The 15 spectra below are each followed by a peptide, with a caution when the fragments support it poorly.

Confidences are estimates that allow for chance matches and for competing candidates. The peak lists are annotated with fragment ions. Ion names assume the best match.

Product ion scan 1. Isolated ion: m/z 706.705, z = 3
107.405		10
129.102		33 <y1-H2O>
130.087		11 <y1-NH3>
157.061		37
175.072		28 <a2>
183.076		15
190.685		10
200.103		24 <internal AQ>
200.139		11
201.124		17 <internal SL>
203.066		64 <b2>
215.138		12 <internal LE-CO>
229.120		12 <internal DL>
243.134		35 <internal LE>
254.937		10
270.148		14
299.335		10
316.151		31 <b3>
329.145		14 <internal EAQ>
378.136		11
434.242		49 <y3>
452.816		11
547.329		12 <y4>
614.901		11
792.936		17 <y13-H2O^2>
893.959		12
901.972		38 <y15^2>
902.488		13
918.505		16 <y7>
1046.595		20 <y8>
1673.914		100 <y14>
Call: SDLEAQVESLKEELLC[+71.0371]LK, 45%; SDLEAQVESLKEELIC[+71.0371]LK, 45%

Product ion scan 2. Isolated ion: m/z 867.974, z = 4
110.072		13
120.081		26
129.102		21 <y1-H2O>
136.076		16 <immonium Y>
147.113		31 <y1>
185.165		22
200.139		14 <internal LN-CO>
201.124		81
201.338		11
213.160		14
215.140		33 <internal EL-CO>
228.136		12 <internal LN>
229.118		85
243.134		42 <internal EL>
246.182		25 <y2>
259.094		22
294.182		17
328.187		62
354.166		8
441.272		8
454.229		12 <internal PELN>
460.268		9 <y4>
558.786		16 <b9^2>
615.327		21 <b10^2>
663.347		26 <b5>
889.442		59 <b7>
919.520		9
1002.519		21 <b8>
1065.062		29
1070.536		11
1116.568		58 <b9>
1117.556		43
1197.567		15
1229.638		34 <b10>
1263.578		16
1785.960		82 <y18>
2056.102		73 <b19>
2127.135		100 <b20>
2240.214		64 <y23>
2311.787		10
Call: IRETYPELNIIAGNVATAEATRALIEAGADVVK, 90%
Calculated mass: 3467.8624 Da
Source protein: Inosine-5'-monophosphate dehydrogenase (guaB, P21879)

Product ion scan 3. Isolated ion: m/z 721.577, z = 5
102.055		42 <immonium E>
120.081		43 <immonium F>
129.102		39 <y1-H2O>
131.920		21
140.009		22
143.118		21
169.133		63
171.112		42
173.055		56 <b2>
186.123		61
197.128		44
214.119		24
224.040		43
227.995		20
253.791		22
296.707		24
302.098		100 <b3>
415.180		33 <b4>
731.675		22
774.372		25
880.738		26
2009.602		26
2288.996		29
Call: DGEIVAAPVLALSLSFDHRM(ox)IDGATAQNALNHIK, 60%; something else, 40%

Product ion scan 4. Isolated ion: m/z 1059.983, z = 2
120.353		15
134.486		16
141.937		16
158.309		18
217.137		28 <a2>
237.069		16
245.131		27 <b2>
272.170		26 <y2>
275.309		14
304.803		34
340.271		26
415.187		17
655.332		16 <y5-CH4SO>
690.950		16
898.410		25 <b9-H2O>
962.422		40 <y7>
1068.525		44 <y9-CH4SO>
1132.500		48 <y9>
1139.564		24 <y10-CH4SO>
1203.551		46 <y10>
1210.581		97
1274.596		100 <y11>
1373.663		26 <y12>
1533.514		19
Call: MLGEDEAVAAAVNEHYM(ox)PR, 90%
Calculated mass: 2117.9510 Da
Source protein: Glycine--tRNA ligase beta subunit (glyS, P54381)

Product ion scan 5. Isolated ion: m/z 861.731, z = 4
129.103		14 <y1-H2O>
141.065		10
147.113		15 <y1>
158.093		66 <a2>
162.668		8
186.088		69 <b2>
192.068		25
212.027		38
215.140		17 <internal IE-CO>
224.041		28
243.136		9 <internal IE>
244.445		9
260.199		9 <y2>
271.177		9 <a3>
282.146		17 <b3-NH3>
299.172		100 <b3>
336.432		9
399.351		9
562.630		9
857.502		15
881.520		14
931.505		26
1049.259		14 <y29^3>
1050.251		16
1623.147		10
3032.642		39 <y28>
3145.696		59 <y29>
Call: NAIIATGSRPIELPNFKYSERVLNSTGALALK, 60%; something else, 40%

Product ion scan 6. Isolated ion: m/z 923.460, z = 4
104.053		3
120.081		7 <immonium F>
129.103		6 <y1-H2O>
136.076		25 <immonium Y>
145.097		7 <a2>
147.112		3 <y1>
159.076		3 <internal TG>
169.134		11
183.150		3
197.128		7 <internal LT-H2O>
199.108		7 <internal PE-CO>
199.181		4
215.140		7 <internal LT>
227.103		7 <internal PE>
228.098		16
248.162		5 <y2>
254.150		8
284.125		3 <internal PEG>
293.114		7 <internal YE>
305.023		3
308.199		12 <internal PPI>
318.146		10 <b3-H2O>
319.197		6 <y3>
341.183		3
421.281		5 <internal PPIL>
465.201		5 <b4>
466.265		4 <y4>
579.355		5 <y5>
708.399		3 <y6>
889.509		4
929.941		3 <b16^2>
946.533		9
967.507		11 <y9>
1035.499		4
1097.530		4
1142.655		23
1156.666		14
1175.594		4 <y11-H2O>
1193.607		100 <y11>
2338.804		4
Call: ATYEFFNNEGFVKVDPPILTGSAPEGTTELFATK, 90%
Calculated mass: 3689.8141 Da
Source protein: Asparagine--tRNA ligase (asnS, P39772)

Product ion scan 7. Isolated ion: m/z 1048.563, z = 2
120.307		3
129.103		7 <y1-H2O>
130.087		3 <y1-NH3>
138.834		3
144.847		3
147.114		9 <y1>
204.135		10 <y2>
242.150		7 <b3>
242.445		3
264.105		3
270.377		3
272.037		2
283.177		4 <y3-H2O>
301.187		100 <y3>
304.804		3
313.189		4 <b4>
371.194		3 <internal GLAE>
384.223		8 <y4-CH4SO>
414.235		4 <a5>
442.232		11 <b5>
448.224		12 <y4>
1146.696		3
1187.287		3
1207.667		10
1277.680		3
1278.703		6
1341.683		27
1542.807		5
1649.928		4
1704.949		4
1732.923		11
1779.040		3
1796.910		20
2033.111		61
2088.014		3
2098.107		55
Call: AGLAEISLPARQPGSSIM(ox)PGK, 90%
Calculated mass: 2095.1096 Da
Source protein: Aspartate ammonia-lyase (ansB, P26899)

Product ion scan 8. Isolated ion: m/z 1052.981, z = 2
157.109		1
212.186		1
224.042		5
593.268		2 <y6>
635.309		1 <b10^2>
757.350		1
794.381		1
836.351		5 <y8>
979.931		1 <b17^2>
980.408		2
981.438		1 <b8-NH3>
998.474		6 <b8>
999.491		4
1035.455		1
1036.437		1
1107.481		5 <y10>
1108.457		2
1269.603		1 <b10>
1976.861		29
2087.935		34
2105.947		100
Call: RYGMIYVDRDNEGNGSMK, 60%; something else, 40%

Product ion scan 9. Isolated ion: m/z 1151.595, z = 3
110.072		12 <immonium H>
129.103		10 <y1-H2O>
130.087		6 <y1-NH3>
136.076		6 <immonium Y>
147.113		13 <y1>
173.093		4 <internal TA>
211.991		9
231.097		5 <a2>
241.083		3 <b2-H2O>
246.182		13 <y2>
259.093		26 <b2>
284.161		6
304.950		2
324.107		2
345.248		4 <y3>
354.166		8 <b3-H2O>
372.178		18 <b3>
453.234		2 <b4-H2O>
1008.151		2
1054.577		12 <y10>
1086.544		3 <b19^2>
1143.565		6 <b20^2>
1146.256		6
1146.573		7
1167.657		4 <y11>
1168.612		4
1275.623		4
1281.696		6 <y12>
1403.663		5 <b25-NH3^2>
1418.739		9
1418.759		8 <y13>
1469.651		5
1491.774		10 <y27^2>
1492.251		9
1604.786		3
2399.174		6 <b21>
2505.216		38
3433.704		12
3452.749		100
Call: EELVGEYLNTNRDGFLLAHNISSYSLTAVVK, 90%
Calculated mass: 3451.7623 Da
Source protein: Enoyl-[acyl-carrier-protein] reductase [NADH] FabI (fabI, P54616)

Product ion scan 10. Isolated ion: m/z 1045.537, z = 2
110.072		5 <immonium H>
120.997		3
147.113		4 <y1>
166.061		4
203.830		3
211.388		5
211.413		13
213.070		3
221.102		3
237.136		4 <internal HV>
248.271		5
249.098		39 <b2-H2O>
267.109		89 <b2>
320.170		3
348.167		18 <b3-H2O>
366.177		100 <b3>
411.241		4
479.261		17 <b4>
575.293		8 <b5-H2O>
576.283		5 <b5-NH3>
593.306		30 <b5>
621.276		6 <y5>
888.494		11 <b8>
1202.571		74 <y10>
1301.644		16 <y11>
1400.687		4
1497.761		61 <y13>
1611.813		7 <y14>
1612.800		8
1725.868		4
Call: EHVINPVVPEELIDEETK, 90%
Calculated mass: 2089.0579 Da
Source protein: S-adenosylmethionine synthase (metK, P54419)

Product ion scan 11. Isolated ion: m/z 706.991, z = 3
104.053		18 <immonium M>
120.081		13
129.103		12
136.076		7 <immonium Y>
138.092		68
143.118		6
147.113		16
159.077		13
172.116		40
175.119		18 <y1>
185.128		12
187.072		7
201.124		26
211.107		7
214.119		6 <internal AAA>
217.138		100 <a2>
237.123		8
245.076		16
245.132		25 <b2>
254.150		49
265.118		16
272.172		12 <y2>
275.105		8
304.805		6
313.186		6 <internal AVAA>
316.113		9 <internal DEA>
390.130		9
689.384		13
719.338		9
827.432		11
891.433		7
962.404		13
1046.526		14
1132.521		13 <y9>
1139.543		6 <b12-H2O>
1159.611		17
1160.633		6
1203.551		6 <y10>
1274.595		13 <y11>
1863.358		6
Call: MLGEDEAVAAAVNEHYM(ox)PR, 90%
Calculated mass: 2117.9510 Da
Source protein: Glycine--tRNA ligase beta subunit (glyS, P54381)

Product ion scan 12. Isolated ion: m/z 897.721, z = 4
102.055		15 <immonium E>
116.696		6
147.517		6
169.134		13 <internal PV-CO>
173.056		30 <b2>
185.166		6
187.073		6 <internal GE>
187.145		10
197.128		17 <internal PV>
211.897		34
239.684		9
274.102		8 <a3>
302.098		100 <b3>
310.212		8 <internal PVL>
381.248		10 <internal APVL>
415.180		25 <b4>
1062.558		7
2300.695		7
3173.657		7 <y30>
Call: DGEIVAAPVLALSLSFDHRMIDGATAQNALNHIK, 60%; something else, 40%

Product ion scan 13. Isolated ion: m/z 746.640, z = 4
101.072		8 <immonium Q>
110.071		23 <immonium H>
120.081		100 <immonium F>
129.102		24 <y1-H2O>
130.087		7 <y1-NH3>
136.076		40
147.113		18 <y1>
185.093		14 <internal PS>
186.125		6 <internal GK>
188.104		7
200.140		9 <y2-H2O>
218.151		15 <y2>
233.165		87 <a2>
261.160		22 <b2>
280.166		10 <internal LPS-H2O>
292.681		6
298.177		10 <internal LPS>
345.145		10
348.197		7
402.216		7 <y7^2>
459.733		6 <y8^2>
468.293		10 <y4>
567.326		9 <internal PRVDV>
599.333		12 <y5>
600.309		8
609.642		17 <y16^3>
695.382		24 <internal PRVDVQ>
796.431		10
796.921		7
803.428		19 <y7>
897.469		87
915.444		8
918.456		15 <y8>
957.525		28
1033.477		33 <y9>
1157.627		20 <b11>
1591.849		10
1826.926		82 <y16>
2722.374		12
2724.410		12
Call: FLPSIAGKLDDPRVDVQVDDGFMHIAK, 90%
Calculated mass: 2982.5273 Da
Source protein: Polyamine aminopropyltransferase (speE, P70998)

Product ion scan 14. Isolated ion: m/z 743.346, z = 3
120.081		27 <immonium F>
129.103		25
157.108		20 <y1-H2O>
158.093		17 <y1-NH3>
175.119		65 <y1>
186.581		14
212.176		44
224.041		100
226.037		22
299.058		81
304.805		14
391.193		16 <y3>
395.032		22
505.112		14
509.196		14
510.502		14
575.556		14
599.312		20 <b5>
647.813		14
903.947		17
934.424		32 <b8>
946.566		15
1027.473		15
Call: RLAEEYGDRFVNEEESER, 60%; something else, 40%

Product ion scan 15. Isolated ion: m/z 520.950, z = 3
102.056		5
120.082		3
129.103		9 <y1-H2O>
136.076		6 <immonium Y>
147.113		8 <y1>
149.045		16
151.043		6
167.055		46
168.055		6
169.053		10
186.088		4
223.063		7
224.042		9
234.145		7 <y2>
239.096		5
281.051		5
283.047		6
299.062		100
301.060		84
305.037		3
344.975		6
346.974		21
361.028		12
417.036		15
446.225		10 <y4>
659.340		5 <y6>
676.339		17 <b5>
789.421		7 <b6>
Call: QRYLDLIVNPDSK, 90%
Calculated mass: 1559.8308 Da
Source protein: Lysine--tRNA ligase (lysS, P37477)

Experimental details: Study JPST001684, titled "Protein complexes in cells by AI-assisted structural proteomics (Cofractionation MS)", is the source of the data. Taxonomy: Bacillus subtilis subsp. subtilis str. 168. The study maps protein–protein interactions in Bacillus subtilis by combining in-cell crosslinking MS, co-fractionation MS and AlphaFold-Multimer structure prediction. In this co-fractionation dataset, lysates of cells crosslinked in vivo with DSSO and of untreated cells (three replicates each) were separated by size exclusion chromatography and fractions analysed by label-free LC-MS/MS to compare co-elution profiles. The digest was prepared with trypsin. Spectra were acquired on Q Exactive.